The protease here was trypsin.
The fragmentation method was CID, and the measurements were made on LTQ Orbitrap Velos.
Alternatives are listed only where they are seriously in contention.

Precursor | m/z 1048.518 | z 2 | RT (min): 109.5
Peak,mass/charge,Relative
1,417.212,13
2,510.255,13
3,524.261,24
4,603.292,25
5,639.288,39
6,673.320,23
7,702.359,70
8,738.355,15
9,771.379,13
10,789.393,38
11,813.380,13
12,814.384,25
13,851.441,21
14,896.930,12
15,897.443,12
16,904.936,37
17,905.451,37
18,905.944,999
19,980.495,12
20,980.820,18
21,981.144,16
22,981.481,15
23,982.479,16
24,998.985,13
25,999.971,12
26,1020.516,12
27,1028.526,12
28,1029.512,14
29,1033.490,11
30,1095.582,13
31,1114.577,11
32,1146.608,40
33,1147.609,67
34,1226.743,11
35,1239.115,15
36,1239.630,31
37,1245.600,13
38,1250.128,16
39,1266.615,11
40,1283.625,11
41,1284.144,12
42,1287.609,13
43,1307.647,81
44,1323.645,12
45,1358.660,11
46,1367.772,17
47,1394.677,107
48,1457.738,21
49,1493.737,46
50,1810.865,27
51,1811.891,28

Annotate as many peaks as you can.
417.212 = int. PGYV, 524.261 = y(3), 603.292 = b(5), 639.288 = y(4), 702.359 = b(6), 738.355 = y(5), 771.379 = b(7)-H2O, 789.393 = b(7), 851.441 = y(6), 896.930 = y(15)-H2O++, 905.944 = y(15)++, 982.479 = y(7), 998.985 = y(16)++, 1245.600 = b(11), 1307.647 = y(10), 1394.677 = y(11), 1457.738 = b(13), 1493.737 = y(12), 1810.865 = y(15)

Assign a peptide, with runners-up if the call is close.
VWPGYVSPDLMLVN[Deamidated]WYR, almost certain